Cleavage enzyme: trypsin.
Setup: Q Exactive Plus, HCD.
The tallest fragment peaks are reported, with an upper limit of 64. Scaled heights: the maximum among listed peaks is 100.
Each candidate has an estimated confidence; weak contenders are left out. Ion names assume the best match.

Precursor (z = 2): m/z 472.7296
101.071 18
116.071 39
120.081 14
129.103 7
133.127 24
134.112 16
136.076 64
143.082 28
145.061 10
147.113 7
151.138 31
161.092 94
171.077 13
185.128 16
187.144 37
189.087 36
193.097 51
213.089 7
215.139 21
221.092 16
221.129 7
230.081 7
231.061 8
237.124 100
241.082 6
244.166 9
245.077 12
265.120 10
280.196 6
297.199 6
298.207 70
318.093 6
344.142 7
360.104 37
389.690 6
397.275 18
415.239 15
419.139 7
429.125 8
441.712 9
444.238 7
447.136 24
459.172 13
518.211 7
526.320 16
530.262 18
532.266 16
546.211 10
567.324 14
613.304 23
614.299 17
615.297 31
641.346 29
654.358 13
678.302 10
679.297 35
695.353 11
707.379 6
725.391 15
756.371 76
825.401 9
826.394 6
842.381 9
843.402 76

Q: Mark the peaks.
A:
151.138	y1
298.207	y2
397.275	y3
526.320	y4
641.346	y5
756.371	y6
843.402	y7
189.087	b2
419.139	b4
133.127	y1-H2O
134.112	y1-NH3
280.196	y2-H2O
825.401	y7-H2O
171.077	b2-H2O
161.092	a2
318.093	SDD internal
360.104	DDE internal
447.136	SDDE internal
459.172	DDEV internal
120.081	immonium F

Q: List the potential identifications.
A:
1. TSDDEVFK(+4.03) - 99%

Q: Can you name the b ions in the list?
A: b2 and b4.

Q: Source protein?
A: Carboxypeptidase D (CPD, O75976), residues 282 to 289.

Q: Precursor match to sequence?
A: Compared with the calculated m/z (472.7291), the error amounts to +1.1 ppm.